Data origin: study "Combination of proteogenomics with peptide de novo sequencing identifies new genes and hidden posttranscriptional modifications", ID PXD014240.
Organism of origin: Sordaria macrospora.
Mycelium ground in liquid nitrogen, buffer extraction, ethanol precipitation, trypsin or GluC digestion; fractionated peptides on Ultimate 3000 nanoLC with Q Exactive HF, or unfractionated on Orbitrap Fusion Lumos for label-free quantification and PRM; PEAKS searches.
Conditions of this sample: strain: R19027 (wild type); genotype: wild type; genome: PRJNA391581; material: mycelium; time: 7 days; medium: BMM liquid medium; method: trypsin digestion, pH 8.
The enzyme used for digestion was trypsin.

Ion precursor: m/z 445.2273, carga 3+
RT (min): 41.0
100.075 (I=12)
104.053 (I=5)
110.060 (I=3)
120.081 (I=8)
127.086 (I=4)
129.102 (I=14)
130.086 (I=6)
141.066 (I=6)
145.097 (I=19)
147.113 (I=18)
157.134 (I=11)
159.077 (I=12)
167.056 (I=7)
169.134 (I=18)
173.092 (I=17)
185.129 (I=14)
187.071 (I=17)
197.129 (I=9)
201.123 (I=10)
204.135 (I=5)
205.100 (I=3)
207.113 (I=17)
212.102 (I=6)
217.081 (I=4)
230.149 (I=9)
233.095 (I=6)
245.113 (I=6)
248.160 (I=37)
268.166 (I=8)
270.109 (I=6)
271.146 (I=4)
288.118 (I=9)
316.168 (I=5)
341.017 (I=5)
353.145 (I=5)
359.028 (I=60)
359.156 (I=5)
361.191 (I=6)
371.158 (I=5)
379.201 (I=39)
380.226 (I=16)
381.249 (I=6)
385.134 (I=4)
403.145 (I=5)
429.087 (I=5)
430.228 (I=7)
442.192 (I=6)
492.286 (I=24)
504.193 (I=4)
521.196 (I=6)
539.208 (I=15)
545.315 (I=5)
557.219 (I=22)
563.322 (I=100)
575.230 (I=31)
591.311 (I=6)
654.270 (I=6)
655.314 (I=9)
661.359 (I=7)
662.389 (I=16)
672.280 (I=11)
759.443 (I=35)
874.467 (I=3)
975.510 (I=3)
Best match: ATGETDPVAIMTK
Confidence: confident
Modifications: none; Chemical formula: C56H96N14O21S; Error: +0.4 ppm; Explained intensity: 74%; Bonds covered: 10 of 12; Protein: hydroxyacylglutathione hydrolase (SMACR_02597, A0A8S9A722); Residues: 261-273; Species: Sordaria macrospora; Neutral mass: 1332.660 Da; Order not fixed by the main ion series: A1-T2, G3-E4
Peak labels: 147.113 y1 +K, 248.160 y2 +T, 379.201 y3 +M, 492.286 y4 +I, 563.322 y5 +A, 662.389 y6 +V, 759.443 y7 +P, 380.226 y7^2, 874.467 y8 +D, 975.510 y9 +T, 173.092 b2 +AT, 359.156 b4 +GE, 575.230 b6 +TD, 672.280 b7 +P, 129.102 y1-H2O, 130.086 y1-NH3, 230.149 y2-H2O, 361.191 y3-H2O, 545.315 y5-H2O, 212.102 b3-H2O, 442.192 b5-H2O, 557.219 b6-H2O, 654.270 b7-H2O, 145.097 a2, 141.066 int TG-H2O, 157.134 int AI-CO, 159.077 int TG, 169.134 int PV-CO, 185.129 int AI, 187.071 int GE, 197.129 int PV, 205.100 int MT-CO, 217.081 int TD, 233.095 int MT, 268.166 int PVA, 270.109 int TGE-H2O, 288.118 int TGE, 316.168 int AIM, 381.249 int PVAI, 403.145 int GETD, 104.053 immonium M